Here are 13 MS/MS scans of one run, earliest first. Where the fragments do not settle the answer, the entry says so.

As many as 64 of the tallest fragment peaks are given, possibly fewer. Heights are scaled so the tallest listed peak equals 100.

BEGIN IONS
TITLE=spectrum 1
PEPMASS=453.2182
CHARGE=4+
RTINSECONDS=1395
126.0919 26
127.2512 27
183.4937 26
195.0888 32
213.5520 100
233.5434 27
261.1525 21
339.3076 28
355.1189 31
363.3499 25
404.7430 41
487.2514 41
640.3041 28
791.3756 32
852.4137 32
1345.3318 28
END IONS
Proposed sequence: GHC[+57.0215]PPAPAK[+42.0106]PMHPENK
Match probability: 90%
Other candidates: nothing close
Mass error: -0.7 ppm; Matched intensity: 34%; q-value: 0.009; Residues whose order the peaks leave open: G1-H2, P4-K9, P10-H12, P13-E14, N15-K16
Fragment annotation: 126.09 is K(ac)-NH3 immonium; 195.09 is b2; 261.15 is y2; 355.12 is b3; 487.25 is y4; 852.41 is y7

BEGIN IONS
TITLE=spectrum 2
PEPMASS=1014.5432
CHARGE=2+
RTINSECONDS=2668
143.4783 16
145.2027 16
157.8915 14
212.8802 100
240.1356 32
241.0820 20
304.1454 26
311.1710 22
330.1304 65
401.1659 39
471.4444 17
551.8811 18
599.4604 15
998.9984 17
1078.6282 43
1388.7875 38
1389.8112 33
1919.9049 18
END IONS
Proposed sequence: [+42.0106]-SEAAPAAPAAAPPAEK[+42.0106]APAKK
Match probability: 30%
Other candidates: [+42.0106]-SEAAPAAPAAAPPAEKAPAKK[+42.0106] (15%); [+42.0106]-SEAAPAAPAAAPPAEKAPAK[+42.0106]K (15%)
Localization is not certain.
Fragment annotation (best match): 240.14 is int. AAP; 241.08 is b2-H2O; 311.17 is int. AAPA; 330.13 is b3; 401.17 is b4; 1078.63 is y10; 1388.79 is y14

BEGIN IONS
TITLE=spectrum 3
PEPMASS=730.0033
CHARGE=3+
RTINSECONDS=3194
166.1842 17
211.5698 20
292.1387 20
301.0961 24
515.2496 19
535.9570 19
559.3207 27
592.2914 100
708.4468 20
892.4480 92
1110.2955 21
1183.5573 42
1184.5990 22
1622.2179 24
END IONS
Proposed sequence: GTC[+57.0215]AGWMAGIPGHPGHNGTPGR
Match probability: 60%
Other candidates: nothing close
Fragment annotation: 292.14 is int. PGH; 301.10 is b3-H2O; 515.25 is y10++; 592.29 is y12++; 892.45 is y9; 1183.56 is y12

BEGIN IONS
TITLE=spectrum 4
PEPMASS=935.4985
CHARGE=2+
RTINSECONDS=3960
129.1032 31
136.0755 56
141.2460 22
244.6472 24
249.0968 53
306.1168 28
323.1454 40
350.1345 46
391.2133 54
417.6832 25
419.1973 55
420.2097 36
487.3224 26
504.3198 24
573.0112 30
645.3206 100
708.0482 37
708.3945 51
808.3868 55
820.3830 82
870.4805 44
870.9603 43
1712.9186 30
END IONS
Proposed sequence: QHGIILK[+42.0106]MVYPQADSK
Match probability: 90%
Other candidates: nothing close
Mass error: +0.3 ppm; Matched intensity: 46%; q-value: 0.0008; Residues whose order the peaks leave open: Q1-G3, I4-V9, P11-Q12, A13-K16
Fragment annotation: 129.10 is y1-H2O; 136.08 is Y immonium; 249.10 is b2-NH3; 306.12 is b3-NH3; 323.15 is b3; 419.20 is b4-NH3; 420.21 is y4; 645.32 is y6; 808.39 is y7

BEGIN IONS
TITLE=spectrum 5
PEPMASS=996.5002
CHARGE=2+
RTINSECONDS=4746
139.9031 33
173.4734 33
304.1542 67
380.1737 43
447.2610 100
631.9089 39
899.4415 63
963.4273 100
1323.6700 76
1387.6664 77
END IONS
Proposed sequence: LYK[+42.0106]ASPDLVPM[+15.9949]GEWTAR
Match probability: 60%
Other candidates: nothing close
Fragment annotation: 447.26 is b3; 899.44 is y8-CH4SO; 963.43 is y8; 1323.67 is y12-CH4SO; 1387.67 is y12

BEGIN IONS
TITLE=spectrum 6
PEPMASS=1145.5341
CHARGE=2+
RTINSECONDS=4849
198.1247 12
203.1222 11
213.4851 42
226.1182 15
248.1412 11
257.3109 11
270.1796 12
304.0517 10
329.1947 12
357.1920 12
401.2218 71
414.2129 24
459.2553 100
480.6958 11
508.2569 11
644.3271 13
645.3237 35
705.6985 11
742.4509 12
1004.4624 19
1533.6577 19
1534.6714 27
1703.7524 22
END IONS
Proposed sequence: MVK[+42.0106]WGLGLDDEGSSQGEPQSK
Match probability: 85%
Other candidates: nothing close
Mass error: -2.0 ppm; Matched intensity: 77%; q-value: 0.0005; Residues whose order the peaks leave open: M1-K3, G7-E11, G12-Q15, G16-E17, P18-K21
Fragment annotation: 198.12 is int. PQ-CO; 203.12 is a2; 226.12 is int. PQ; 270.18 is int. VK[+42.0106]; 329.19 is int. K[+42.0106]W-CO; 357.19 is int. K[+42.0106]W; 401.22 is b3; 414.21 is int. K[+42.0106]WG; 459.26 is y4; 644.33 is b5; 645.32 is y6; 1004.46 is y10; 1533.66 is y15; 1534.67 is y15 13C; 1703.75 is y17

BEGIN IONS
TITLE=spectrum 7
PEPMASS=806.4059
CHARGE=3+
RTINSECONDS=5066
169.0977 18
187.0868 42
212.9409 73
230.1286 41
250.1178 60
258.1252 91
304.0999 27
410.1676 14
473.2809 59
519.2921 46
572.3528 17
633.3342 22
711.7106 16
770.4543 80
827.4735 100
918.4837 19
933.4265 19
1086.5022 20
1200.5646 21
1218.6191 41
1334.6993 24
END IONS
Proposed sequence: AWIGGVGDC[+57.0215]K[+42.0106]LGGNYGPTVAVQR
Match probability: 90%
Other candidates: nothing close
Mass error: +0.0 ppm; Matched intensity: 53%; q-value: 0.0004; Residues whose order the peaks leave open: A1-W2, I3-K10, G12-Y15, P17-T18, A20-R23
Fragment annotation: 230.13 is a2; 258.13 is b2; 473.28 is y4; 572.35 is y5; 770.45 is y7; 827.47 is y8; 1086.50 is b10; 1218.62 is y12

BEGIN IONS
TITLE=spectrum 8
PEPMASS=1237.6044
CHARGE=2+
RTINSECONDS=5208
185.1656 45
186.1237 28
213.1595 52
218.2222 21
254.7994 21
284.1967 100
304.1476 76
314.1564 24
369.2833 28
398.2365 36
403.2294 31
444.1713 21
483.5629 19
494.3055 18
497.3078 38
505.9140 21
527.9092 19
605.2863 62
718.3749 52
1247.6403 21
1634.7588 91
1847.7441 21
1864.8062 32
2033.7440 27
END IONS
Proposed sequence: VIAINVDDPDAANYK[+42.0106]DISDVER
Match probability: 90%
Other candidates: nothing close
Mass error: -1.2 ppm; Matched intensity: 60%; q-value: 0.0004; Residues whose order the peaks leave open: V1-I2, I4-V6, P9-D16, S18-D19, V20-R22
Fragment annotation: 185.17 is a2; 213.16 is b2; 284.20 is b3; 398.24 is int. AINV; 403.23 is y3; 444.17 is int. NVDD; 494.31 is b5-NH3; 605.29 is y5; 718.37 is y6; 1634.76 is y14; 1864.81 is y16

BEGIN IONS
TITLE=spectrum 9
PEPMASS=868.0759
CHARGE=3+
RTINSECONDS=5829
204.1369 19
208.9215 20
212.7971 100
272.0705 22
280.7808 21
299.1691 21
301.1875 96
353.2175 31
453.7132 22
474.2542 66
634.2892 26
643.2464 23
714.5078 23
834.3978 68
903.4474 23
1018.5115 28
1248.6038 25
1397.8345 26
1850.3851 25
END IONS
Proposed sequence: AGK[+42.0106]YEQAIQC[+57.0215]YTEAISLC[+57.0215]PTEK
Match probability: 85%
Other candidates: nothing close
Mass error: -1.2 ppm; Matched intensity: 38%; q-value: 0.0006; Residues whose order the peaks leave open: A1-K3, Y4-I8, Q9-Y11, T12-E13, A14-I15, S16-L17, P19-K22
Fragment annotation: 299.17 is b3; 474.25 is y4; 634.29 is y5; 834.40 is y7; 903.45 is b8; 1018.51 is y9; 1248.60 is y11

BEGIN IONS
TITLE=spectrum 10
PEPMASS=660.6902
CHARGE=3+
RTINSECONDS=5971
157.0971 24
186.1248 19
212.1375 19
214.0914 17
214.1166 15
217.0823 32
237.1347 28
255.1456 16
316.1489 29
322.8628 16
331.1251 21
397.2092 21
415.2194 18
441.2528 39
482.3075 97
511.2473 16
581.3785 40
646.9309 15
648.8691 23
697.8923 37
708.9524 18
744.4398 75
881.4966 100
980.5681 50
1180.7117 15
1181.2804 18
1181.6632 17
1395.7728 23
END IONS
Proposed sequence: GVTDNVVDTVVHYVPLPR
Match probability: 90%
Other candidates: nothing close
Mass error: +0.6 ppm; Matched intensity: 75%; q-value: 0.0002; Residues whose order the peaks leave open: G1-V2, T3-V6, V7-V10, P15-R18
Fragment annotation: 157.10 is b2; 186.12 is int. NV-CO; 214.12 is int. NV; 217.08 is int. TD; 237.13 is int. VH; 255.15 is y2-NH3; 316.15 is int. VTD; 331.13 is int. TDN; 415.22 is int. VVDT; 441.25 is y7++; 482.31 is y4; 581.38 is y5; 697.89 is y12++; 744.44 is y6; 881.50 is y7; 980.57 is y8

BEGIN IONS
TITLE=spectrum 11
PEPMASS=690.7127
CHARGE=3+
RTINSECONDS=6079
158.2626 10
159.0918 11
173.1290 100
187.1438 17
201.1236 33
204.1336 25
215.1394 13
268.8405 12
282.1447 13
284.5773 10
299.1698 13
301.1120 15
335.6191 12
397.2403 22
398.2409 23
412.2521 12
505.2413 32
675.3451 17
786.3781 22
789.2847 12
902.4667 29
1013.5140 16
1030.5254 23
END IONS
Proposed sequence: SIITLDGGALVQVQK[+42.0106]WDGK
Match probability: 90%
Other candidates: nothing close
Mass error: +0.3 ppm; Matched intensity: 86%; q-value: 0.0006; Residues whose order the peaks leave open: S1-I2, I3-V11, V13-Q14, W16-D17, G18-K19
Fragment annotation: 159.09 is W immonium; 173.13 is a2; 187.14 is int. IT-CO; 201.12 is b2; 204.13 is y2; 215.14 is int. IT; 299.17 is int. QK[+42.0106]; 301.11 is int. DGGA; 397.24 is b4-H2O; 398.24 is int. VQK[+42.0106]; 412.25 is int. ALVQ; 505.24 is y4; 675.35 is y5; 786.38 is y6-NH3; 902.47 is y7; 1013.51 is y8-NH3; 1030.53 is y8

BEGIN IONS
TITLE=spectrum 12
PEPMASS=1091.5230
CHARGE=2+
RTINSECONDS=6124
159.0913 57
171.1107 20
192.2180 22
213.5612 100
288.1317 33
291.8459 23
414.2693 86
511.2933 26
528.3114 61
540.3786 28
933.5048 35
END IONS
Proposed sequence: GITWGEDTLM[+15.9949]EYLENPK[+42.0106]K
Match probability: 55%
Other candidates: nothing close
Fragment annotation: 159.09 is W immonium; 171.11 is b2; 288.13 is int. TW; 414.27 is y3; 511.29 is y4-NH3; 528.31 is y4; 933.50 is y7

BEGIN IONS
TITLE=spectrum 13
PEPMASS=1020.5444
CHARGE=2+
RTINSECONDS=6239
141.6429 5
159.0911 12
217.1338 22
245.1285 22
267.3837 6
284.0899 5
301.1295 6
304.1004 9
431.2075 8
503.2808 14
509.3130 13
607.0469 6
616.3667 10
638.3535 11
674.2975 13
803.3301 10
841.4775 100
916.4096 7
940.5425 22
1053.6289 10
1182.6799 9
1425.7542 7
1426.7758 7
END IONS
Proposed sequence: ALPFWNEEIVPQIK[+42.0106]EGK
Match probability: 90%
Other candidates: nothing close
Mass error: +0.7 ppm; Matched intensity: 79%; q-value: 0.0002; Residues whose order the peaks leave open: A1-W5, N6-E7, P11-Q12, K14-K17
Fragment annotation: 159.09 is W immonium; 217.13 is int. PF-CO; 245.13 is int. PF; 301.13 is int. WN; 431.21 is int. PFW; 503.28 is y4; 616.37 is y5; 638.35 is int. PQIK[+42.0106]E; 803.33 is int. PFWNEE; 841.48 is y7; 940.54 is y8; 1053.63 is y9; 1182.68 is y10; 1425.75 is y12

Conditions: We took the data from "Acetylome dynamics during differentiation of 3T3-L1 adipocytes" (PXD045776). This one is from Mus musculus. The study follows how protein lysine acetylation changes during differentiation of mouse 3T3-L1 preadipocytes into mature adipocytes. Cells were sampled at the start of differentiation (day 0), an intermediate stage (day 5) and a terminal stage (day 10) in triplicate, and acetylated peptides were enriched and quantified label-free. Sample conditions: strain: 3T3-L1; material: differentiating adipocyte cells; extract: acetyl-lysine peptide immunoaffinity enrichment. The proteins had been digested by trypsin. Measurements were performed with Q Exactive HF as the instrument.